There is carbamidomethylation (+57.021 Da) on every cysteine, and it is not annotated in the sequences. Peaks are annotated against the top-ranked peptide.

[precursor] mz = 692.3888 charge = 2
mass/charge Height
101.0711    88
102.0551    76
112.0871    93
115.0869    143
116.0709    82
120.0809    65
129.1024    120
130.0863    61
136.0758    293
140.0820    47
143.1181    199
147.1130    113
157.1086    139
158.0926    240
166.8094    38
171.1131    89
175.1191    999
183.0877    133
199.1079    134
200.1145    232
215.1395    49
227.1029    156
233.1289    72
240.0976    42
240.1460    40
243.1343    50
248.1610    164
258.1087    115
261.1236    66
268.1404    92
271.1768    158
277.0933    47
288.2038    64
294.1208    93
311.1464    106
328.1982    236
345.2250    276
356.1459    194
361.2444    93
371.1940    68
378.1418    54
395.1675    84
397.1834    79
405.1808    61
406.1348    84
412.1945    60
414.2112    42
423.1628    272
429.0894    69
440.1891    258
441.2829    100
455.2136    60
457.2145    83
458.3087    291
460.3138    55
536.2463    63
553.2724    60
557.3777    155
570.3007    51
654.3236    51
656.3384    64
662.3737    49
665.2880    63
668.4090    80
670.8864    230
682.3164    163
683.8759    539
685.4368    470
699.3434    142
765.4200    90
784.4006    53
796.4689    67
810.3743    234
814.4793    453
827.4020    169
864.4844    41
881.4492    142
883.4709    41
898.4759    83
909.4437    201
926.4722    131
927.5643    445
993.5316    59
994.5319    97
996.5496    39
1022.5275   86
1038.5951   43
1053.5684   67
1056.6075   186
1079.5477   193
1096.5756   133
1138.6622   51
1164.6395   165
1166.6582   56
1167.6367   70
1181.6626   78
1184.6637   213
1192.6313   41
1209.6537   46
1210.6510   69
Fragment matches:
175.1191  y1 +R
288.2038  y2 +I
345.2250  y3 +G
458.3087  y4 +L
557.3777  y5 +V
685.4368  y6 +Q
814.4793  y7 +E
927.5643  y8 +L
1056.6075  y9 +E
1184.6637  y10 +Q
200.1145  b1 +[+43.0058]-R
457.2145  b3 +QE
570.3007  b4 +L
699.3434  b5 +E
827.4020  b6 +Q
926.4722  b7 +V
1096.5756  b9 +LG
1209.6537  b10 +I
157.1086  y1-H2O
158.0926  y1-NH3
271.1768  y2-NH3
328.1982  y3-NH3
441.2829  y4-NH3
668.4090  y6-NH3
796.4689  y7-H2O
1038.5951  y9-H2O
1166.6582  y10-H2O
1167.6367  y10-NH3
311.1464  b2-NH3
440.1891  b3-NH3
553.2724  b4-NH3
682.3164  b5-NH3
810.3743  b6-NH3
909.4437  b7-NH3
1022.5275  b8-NH3
1079.5477  b9-NH3
1192.6313  b10-NH3
898.4759  a7
1181.6626  a10
683.8759  precursor-NH3^2
143.1181  internal LG-CO
171.1131  internal LG
215.1395  internal EL-CO
240.0976  internal QE-H2O
243.1343  internal EL
258.1087  internal QE
371.1940  internal QEL
101.0711  Imm-Q
102.0551  Imm-E
112.0871  Imm-R-NH3
1210.6510  b10 13C
Suggested sequence: [+43.0058]-RQELEQVLGIR (confidence 99%)
PTMs: carbamylation on the N-terminus; Molecular formula: C58H102N20O19; Calculated monoisotopic mass: 1382.7630 Da; Explained intensity: 66%; Source protein: SWI/SNF-related matrix-associated actin-dependent regulator of chromatin subfamily D member 2 (SMARCD2, Q92925); Protein positions: 519-529; Order taken from the database: none

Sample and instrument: Sample origin: Homo sapiens. Sample conditions: clinical group: histologically normal; time: adult; material: CD4+ T cells; extract: basic reversed-phase peptide fractionation; method: basic reversed-phase fractionation, LTQ Orbitrap Velos; fraction: 23. Protease used: trypsin. The method of fragmentation was HCD.